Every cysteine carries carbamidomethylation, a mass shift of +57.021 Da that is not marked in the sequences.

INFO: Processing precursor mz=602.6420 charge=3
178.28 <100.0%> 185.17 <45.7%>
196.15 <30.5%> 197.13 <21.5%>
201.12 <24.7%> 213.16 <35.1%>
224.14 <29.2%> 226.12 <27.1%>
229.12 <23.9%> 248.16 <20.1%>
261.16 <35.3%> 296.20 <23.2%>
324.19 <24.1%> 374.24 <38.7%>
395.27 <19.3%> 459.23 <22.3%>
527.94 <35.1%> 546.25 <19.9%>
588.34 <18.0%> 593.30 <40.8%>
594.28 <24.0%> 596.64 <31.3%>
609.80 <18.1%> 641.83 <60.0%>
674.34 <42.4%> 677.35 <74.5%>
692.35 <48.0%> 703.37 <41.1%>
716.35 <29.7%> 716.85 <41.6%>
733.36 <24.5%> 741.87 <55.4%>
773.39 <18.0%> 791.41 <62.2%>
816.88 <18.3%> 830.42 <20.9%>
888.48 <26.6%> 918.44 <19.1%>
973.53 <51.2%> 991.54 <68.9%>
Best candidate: [Gln->pyro-Glu]-QLVEAHEQGKDVDLNK
Est. probability: 99%
Modifications: cyclisation to pyroglutamate on the N-terminus | Matched intensity: 58% | Bond coverage: 10 of 15 | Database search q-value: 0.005 | Protein: Elongator complex protein 3 (Elp3, Q9CZX0) | Position in protein: 25-40 | Organism: Mus musculus | Observed mass: 1804.904 Da | Residues whose order the peaks leave open: Q1-L2, H6-Q8, G9-K10, V12-D13
Explained peaks:
internal LV-CO	185.17
a2	197.13
internal VE-CO	201.12
internal LV	213.16
internal VE	229.12
y2	261.16
a3	296.20
b3	324.19
y3	374.24
y14 3+	527.94
y5	588.34
precursor-H2O 3+	596.64
b11 2+	609.80
y11 2+	641.83
y12 2+	677.35
y6	703.37
b13 2+	716.85
y13-NH3 2+	733.36
y13 2+	741.87
b14 2+	773.39
y14 2+	791.41
b15 2+	830.42
y8	888.48
b8	918.44

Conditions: The sample was sourced from Mus musculus. Digestion of the proteins employed trypsin. Which instrument? Orbitrap Fusion Lumos.